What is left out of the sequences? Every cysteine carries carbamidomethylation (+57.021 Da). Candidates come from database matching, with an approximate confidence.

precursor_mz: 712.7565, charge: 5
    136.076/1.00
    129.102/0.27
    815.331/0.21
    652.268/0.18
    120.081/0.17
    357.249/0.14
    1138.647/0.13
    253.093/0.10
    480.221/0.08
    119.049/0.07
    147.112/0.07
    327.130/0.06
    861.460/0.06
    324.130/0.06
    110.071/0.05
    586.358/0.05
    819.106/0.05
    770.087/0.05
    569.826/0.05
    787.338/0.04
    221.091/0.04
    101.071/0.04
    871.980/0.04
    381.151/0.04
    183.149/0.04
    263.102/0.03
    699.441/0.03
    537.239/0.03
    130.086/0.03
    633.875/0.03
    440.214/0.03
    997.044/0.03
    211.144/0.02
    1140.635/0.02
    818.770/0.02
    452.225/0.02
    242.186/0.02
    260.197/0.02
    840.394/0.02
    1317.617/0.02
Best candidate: DHAGVGDYYGAFDAQHIFDTLKPNDLITQPLK, probability 99%
Intensity explained: 95% | Backbone bonds with an ion: 19 of 31 | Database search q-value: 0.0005 | Precursor neutral mass: 3558.746 Da
Assigned peaks: {"imm Q": 101.071, "imm H": 110.071, "imm F": 120.081, "y1-H2O": 129.102, "y1-NH3": 130.086, "imm Y": 136.076, "y1": 147.112, "int PL-CO": 183.149, "int PL": 211.144, "int YG": 221.091, "y2-H2O": 242.186, "b2": 253.093, "y2": 260.197, "int FD": 263.102, "b3": 324.130, "int PND": 327.130, "y3": 357.249, "b4": 381.151, "int PNDL": 440.214, "a5": 452.225, "b5": 480.221, "b6": 537.239, "y10 2+": 569.826, "y5": 586.358, "y11 2+": 633.875, "b7": 652.268, "y6": 699.441, "a8": 787.338, "b8": 815.331, "y21 3+": 818.770, "y21 3+ iso1": 819.106, "b23 3+": 840.394, "y23 3+": 861.460, "y15 2+": 871.980, "y17 2+": 997.044, "y10": 1138.647}

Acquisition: Cleavage enzyme: trypsin. MS2 spectra: HCD, acquired on Q Exactive.